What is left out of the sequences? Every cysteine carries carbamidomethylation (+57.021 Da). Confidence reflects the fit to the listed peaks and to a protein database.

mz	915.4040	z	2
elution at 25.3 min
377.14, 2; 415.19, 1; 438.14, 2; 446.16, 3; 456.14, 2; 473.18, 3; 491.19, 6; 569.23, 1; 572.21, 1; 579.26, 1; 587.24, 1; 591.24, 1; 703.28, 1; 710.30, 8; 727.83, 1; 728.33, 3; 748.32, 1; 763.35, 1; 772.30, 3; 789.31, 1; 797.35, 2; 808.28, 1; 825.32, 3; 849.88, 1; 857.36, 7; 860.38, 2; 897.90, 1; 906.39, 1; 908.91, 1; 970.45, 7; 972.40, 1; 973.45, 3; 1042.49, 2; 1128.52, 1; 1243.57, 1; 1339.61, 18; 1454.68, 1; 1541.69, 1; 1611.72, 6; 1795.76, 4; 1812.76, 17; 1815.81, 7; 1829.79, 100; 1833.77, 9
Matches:
1. MSASNPNSAIFMSDTEK [0.99]
Bonds covered: 10 of 16 | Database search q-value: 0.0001
Assignments: {"377.14": "b4", "473.18": "b5-H2O", "491.19": "b5", "579.26": "y5", "710.30": "y6", "789.31": "b8", "797.35": "y15-H2O++", "849.88": "y16++", "857.36": "y7", "906.39": "p-H2O++", "970.45": "y8", "1128.52": "y10", "1339.61": "y12", "1611.72": "y15", "1829.79": "p"}

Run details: Origin (species): Periconia digitata. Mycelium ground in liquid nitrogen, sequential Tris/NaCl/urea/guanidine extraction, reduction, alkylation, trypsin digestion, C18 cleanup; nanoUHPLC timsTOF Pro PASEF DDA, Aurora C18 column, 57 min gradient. Conditions of this sample: strain: Y3 (CNCM I-4278); material: mycelium. The digest was prepared with trypsin. The measurements were made on timsTOF Pro.